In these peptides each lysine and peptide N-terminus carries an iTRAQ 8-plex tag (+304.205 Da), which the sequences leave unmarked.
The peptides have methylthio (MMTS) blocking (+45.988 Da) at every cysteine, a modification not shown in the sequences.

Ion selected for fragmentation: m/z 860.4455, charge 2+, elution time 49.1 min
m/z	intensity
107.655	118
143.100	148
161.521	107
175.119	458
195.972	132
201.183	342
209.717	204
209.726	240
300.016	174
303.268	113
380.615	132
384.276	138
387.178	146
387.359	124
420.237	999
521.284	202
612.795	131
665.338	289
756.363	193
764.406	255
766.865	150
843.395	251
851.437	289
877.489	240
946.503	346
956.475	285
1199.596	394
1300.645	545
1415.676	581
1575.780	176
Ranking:
- DTSGVLSPYSFSR | 99%
Modifications: only the fixed ones | Monoisotopic mass: 1718.8782 Da | Mass error: -1.0 ppm | Matched intensity: 60% | Backbone bonds with an ion: 7 of 12 | Neutral mass: 1718.876 Da
Annotated peaks: y1 = 175.12 | y6 = 756.36 | y7 = 843.40 | y8 = 956.48 | y11 = 1199.60 | y12 = 1300.65 | b1 = 420.24 | b2 = 521.28 | b4 = 665.34 | b5 = 764.41 | b6 = 877.49 | b7-H2O = 946.50 | precursor-H2O 2+ = 851.44

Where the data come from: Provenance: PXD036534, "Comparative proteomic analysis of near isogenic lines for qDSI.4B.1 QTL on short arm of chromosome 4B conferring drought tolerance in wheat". Sample source (organism): Triticum aestivum. Recorded for this sample: strain: near-isogenic line pair qDSI.4B.1-8; material: flag leaf; time: 7 days after anthesis; fraction: 8. Digest: trypsin. Acquired on Q Exactive HF.